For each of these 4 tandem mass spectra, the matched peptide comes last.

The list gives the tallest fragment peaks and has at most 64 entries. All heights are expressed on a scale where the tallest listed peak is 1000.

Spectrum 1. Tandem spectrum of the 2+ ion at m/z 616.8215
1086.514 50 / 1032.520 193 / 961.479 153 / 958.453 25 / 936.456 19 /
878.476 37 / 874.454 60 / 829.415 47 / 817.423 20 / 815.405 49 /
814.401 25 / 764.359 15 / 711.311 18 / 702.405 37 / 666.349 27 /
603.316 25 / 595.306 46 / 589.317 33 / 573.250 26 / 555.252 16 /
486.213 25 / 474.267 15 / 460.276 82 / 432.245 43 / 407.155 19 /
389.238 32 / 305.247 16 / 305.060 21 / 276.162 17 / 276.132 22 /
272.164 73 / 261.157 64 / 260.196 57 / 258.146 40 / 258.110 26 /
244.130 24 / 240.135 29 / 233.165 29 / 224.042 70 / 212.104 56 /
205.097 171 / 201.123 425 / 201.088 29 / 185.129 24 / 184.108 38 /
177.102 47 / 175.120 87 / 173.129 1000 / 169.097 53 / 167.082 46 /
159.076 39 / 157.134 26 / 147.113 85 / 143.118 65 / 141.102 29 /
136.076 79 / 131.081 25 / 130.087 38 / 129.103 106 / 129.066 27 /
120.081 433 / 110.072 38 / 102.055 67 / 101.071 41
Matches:
- SLASGDLEAIEK, very strong, 99%
Fragment matches: 102.06 is E immonium, 129.10 is y1-H2O, 130.09 is y1-NH3, 131.08 is int. AS-CO, 147.11 is y1, 157.13 is int. LA-CO, 159.08 is int. AS, 173.13 is a2, 185.13 is int. LA, 201.09 is int. EA, 201.12 is b2, 258.15 is y2-H2O, 272.16 is b3, 389.24 is y3, 460.28 is y4, 589.32 is y5, 702.41 is y6, 817.42 is y7, 874.45 is y8, 961.48 is y9, 1032.52 is y10, 1086.51 is b11

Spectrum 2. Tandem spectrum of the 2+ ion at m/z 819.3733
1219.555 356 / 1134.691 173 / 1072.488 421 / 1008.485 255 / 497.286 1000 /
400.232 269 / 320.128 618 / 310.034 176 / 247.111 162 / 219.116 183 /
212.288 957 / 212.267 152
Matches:
- TAM(ox)VFGQM(ox)NEPPGAR, strong, 90%
Fragment matches: 219.12 is int. M(ox)V-CO, 247.11 is int. M(ox)V, 320.13 is b3, 400.23 is y4, 497.29 is y5, 1008.49 is y10-CH4SO, 1072.49 is y10, 1219.56 is y11

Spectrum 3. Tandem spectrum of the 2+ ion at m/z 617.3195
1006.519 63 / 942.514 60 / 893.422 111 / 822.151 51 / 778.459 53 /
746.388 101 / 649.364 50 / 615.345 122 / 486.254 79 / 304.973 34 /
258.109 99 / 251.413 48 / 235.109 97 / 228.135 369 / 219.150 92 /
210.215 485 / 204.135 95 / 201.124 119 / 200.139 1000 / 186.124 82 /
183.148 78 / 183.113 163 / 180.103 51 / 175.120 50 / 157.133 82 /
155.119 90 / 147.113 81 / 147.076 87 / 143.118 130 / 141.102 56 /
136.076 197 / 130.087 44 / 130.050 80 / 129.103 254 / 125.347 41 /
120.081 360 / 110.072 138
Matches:
- NILM(ox)MGPTGVGK, strong, 95%
Fragment matches: 129.10 is y1-H2O, 130.09 is y1-NH3, 147.11 is y1, 186.12 is y2-H2O, 200.14 is a2, 204.14 is y2, 228.14 is b2, 615.35 is y7, 746.39 is y8, 893.42 is y9, 942.51 is y10-CH4SO

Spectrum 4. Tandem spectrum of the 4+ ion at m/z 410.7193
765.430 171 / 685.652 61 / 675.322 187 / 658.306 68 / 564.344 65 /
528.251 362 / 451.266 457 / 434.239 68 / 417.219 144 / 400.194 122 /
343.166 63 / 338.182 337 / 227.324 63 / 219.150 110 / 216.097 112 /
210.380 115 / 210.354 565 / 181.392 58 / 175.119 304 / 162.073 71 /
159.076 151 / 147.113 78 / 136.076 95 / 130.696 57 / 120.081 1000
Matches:
- RADGQFVTGGSILYR, very strong, 99%
Fragment matches: 120.08 is F immonium, 136.08 is Y immonium, 159.08 is int. TG, 175.12 is y1, 216.10 is int. TGG, 338.18 is y2, 400.19 is b4, 434.24 is y3-NH3, 451.27 is y3, 528.25 is b5, 564.34 is y4, 675.32 is b6, 765.43 is y7

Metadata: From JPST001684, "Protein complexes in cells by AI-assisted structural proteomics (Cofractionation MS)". This sample is of Bacillus subtilis subsp. subtilis str. 168 origin. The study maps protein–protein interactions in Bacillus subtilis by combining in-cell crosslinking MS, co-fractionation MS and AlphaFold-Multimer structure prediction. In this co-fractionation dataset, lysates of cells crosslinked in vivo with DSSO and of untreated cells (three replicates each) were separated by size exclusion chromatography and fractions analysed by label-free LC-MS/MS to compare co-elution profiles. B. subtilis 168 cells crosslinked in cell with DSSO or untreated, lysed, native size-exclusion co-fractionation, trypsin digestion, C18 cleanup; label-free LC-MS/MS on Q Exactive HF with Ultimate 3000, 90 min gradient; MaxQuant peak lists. enzyme=trypsin.